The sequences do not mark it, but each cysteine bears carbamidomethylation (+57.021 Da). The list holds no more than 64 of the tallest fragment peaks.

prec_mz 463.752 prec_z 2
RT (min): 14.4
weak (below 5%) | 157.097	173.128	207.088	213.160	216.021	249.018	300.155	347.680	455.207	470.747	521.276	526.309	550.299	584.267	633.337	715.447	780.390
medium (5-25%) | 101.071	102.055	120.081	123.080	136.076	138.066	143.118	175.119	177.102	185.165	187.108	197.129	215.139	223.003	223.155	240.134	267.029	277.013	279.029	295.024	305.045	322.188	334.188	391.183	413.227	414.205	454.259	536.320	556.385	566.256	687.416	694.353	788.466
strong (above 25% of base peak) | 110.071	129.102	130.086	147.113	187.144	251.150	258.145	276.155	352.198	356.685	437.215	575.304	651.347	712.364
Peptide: TLHLADEK (very high)
PTMs: none; Calculated mass: 925.4869 Da; Intensity explained: 77%; Cleavages seen: 6 of 7; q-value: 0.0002; Neutral mass: 925.489 Da; Residues the ladder does not order: L4-A5
Labelled peaks: 102.055: imm. E, 110.071: imm. H, 129.102: y1-H2O, 130.086: y1-NH3, 147.113: y1, 187.144: a2, 197.129: b2-H2O, 215.139: b2, 223.155: internal-LH-CO, 251.150: internal-LH, 258.145: y2-H2O, 276.155: y2, 300.155: internal-LAD, 322.188: internal-HLA, 334.188: b3-H2O, 347.680: y6-H2O++, 352.198: b3, 356.685: y6++, 391.183: y3, 413.227: y7++, 437.215: internal-HLAD, 536.320: b5, 575.304: y5, 633.337: b6-H2O, 651.347: b6, 694.353: y6-H2O, 712.364: y6, 780.390: b7

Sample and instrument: The protease here was trypsin. Mass spectrometer Orbitrap Exploris 480, fragmentation HCD.